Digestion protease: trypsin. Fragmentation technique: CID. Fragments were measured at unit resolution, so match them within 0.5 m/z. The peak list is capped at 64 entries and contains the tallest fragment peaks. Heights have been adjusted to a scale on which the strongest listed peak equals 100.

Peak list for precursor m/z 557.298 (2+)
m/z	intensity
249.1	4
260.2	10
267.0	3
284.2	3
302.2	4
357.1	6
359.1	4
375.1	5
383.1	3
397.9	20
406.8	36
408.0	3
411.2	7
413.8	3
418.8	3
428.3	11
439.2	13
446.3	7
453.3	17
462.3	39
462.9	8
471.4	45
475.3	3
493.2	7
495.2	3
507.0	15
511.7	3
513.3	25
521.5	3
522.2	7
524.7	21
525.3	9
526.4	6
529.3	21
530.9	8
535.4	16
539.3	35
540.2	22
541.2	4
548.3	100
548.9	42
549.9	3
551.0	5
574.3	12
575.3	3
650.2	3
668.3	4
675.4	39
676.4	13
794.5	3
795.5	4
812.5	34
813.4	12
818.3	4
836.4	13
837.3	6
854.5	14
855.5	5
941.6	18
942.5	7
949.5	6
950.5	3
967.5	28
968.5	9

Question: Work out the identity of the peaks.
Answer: {"260.2": "y2", "359.1": "y3", "446.3": "y4", "574.3": "y5", "675.4": "y6", "812.5": "y7", "406.8": "y7^2", "941.6": "y8", "471.4": "y8^2", "507.0": "y9^2", "302.2": "b3", "439.2": "b4", "668.3": "b6", "854.5": "b8", "967.5": "b9", "428.3": "y4-H2O", "794.5": "y7-H2O", "795.5": "y7-NH3", "397.9": "y7-H2O^2", "284.2": "b3-H2O", "522.2": "b5-H2O", "650.2": "b6-H2O", "836.4": "b8-H2O", "949.5": "b9-H2O", "411.2": "a4", "548.3": "p-H2O^2", "575.3": "y5+i", "676.4": "y6+i", "813.4": "y7+i", "855.5": "b8+i", "942.5": "y8+i", "968.5": "b9+i"}

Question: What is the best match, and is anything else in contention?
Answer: TAEHTQSVLK - 0.99

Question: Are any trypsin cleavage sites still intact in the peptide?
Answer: No site was missed.

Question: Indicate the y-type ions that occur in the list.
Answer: y2, y3, y4, y5, y6, y7, y8 and y9.